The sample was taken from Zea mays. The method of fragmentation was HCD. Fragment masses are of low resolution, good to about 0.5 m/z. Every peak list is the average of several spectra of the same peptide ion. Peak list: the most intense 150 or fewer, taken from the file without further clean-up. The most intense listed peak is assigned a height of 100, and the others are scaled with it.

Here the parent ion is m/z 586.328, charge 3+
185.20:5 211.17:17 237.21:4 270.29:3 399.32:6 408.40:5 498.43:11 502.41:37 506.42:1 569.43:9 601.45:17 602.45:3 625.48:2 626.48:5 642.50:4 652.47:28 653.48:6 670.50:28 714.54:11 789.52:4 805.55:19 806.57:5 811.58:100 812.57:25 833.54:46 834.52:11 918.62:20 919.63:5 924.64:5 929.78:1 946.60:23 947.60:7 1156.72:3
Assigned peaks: 502.41 = y4 | 601.45 = y5 | 714.54 = y6 | 811.58 = y7 | 924.64 = y8 | 399.32 = b4 | 498.43 = b5 | 569.43 = b6 | 670.50 = b7 | 833.54 = b8 | 946.60 = b9 | 1156.72 = b11 | 652.47 = b7-H2O | 408.40 = b8-H2O++ | 642.50 = a7 | 805.55 = a8 | 918.62 = a9 | 602.45 = y5 13C | 812.57 = y7 13C | 834.52 = b8 13C | 947.60 = b9 13C
Best hit: RGNAVATYLPLVPTER
Assignment confidence: confident
Explained intensity: 88%
Order not fixed by the main ion series: R1-A4, P13-R16